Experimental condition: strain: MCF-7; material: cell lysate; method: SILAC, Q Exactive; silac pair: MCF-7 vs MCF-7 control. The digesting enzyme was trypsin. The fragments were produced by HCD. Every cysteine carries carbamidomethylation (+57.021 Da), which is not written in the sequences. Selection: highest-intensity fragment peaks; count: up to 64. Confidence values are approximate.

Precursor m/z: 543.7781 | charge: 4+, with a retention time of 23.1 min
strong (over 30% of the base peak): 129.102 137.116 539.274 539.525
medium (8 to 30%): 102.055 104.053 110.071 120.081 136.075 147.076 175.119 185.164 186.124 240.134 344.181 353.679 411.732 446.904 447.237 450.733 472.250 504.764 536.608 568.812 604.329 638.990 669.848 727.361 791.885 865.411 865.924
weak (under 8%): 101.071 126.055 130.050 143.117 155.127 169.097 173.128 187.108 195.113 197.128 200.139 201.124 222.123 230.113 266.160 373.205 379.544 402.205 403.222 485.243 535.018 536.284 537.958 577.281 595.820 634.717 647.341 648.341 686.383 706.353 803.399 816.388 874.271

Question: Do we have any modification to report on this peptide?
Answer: Negative.

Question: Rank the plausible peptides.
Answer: EKGKFEDMAKADKARYER
Reliability: near certain, 99%

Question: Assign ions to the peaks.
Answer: 539.525 [parent-NH3⁴⁺]; 539.274 [parent-H2O⁴⁺]; 411.732 [y6²⁺]; 604.329 [y10²⁺]; 568.812 [y9²⁺]; 504.764 [y8²⁺]; 120.081 [imm. F]; 240.134 [b2-H2O]; 175.119 [y1]; 136.075 [imm. Y]; 638.990 [y16³⁺]; 865.411 [y14²⁺]; 102.055 [a1]; 727.361 [y12²⁺]; 186.124 [internal KG]; 104.053 [imm. M]; 447.237 [y11³⁺+i]; 669.848 [y11²⁺]; 791.885 [y13²⁺]; 446.904 [y11³⁺]; 403.222 [y10³⁺]; 485.243 [y12³⁺]; 816.388 [b7-H2O]; 577.281 [y14³⁺]; 379.544 [y9³⁺]; 200.139 [internal AK]; 595.820 [y10-NH3²⁺]